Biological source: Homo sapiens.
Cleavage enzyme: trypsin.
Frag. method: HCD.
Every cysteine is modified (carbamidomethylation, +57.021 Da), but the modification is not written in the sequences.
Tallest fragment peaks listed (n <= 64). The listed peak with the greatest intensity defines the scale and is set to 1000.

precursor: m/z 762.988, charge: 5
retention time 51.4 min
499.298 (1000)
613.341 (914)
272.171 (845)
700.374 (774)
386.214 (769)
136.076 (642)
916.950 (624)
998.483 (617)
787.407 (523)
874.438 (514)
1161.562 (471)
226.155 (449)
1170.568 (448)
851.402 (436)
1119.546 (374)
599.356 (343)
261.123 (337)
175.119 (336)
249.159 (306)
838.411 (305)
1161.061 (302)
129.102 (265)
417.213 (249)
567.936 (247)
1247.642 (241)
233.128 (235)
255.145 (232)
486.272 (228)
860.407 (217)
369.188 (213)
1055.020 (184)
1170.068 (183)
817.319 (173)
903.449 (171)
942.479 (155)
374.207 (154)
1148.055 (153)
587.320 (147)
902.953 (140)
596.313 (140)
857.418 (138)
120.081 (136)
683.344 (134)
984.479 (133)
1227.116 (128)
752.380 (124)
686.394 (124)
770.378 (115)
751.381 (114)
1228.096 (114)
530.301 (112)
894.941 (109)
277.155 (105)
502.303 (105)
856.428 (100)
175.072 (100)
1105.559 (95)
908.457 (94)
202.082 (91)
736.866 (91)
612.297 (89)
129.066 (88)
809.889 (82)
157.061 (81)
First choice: GDETREEIRHFTFTLYLETPKPYISSSNLNPR, probability 99%
Modified residues: none; Calculated mass: 3809.9013 Da; Bond coverage: 17 of 31; From protein: Pregnancy-specific beta-1-glycoprotein 9 (PSG9, Q00887); Observed mass: 3809.904 Da; Stretches of unproven order: G1-H10, F11-F13, P20-K21, P22-I24
Peak identities:
y1	175.119
y2	272.171
y3	386.214
y4	499.298
y5	613.341
y6	700.374
y7	787.407
y8	874.438
y11	1247.642
b10^2	612.297
b13^2	809.889
b14^2	860.407
b15^2	916.950
b16^2	998.483
b17^2	1055.020
b18^2	1119.546
b19^2	1170.068
y2-NH3	255.145
y3-NH3	369.188
y5-NH3	596.313
y6-NH3	683.344
y7-NH3	770.378
y8-H2O	856.428
y8-NH3	857.418
b14-H2O^2	851.402
b19-H2O^2	1161.061
b19-NH3^2	1161.562
int(SS-H2O)	157.061
int(SS)	175.072
int(SN)	202.082
int(PK)	226.155
int(PY-CO)	233.128
int(LY-CO)	249.159
int(PY)	261.123
int(LY)	277.155
int(PYI)	374.207
int(PKPY)	486.272
int(KPYI)	502.303
int(PKPYI)	599.356
Imm-F	120.081
Imm-Y	136.076
b19^2 iso1	1170.568